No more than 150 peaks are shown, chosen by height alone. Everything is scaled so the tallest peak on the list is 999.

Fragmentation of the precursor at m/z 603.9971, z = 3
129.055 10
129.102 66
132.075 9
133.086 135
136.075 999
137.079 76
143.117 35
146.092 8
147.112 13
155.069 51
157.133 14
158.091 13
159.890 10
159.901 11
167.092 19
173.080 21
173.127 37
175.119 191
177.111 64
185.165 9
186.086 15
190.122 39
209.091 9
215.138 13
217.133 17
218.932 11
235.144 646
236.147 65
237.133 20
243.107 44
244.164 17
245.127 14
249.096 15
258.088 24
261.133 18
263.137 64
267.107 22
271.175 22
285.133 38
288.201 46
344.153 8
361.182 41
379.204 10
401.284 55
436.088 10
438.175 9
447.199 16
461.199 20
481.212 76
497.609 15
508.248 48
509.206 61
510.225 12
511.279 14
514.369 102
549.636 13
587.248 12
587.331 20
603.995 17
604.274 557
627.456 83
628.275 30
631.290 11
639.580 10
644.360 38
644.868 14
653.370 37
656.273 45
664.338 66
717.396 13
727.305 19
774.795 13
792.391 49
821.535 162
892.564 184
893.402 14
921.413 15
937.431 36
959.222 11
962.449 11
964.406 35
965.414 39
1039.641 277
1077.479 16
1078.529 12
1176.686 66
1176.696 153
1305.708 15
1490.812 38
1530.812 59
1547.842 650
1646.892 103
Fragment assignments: 136.075 -> Y immonium | 137.079 -> Y immonium isotope | 158.091 -> y1-NH3 | 175.119 -> y1 | 186.086 -> int. GQ | 235.144 -> a2 | 236.147 -> a2 isotope | 243.107 -> int. GGQ | 245.127 -> b2-H2O | 249.096 -> int. EH-H2O | 263.137 -> b2 | 267.107 -> int. EH | 271.175 -> y2-NH3 | 285.133 -> int. HF | 288.201 -> y2 | 379.204 -> int. AH(cam)L | 401.284 -> y3 | 497.609 -> y12+++ | 514.369 -> y4 | 549.636 -> y14+++ | 603.995 -> p+++ | 627.456 -> y5 | 644.360 -> y10-H2O++ | 644.868 -> y10-H2O++ isotope | 653.370 -> y10++ | 717.396 -> y11++ | 821.535 -> y6 | 892.564 -> y7 | 1039.641 -> y8 | 1176.696 -> y9 | 1305.708 -> y10 | 1490.812 -> y12 | 1530.812 -> y13-NH3 | 1547.842 -> y13 | 1646.892 -> y14
Best match: YVGGQEHFAH(cam)LLILR [high, 90%]
Elemental formula: C84H128N24O21; Precursor mass error: +0.5 ppm; Bonds covered: 14 of 14; From protein: Alpha-1-acid glycoprotein 1 (ORM1, P02763); Location: 109-123; Observed mass: 1808.969 Da; Order not shown by the fragments: none

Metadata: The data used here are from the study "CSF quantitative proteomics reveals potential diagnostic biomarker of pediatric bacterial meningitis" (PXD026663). Sample source (organism): Homo sapiens. The sample: material: cerebrospinal fluid. Protease for the digest: trypsin. Spectrometer: Q Exactive. Processing: isotope clusters collapsed and converted to charge 1; other peaks left as measured.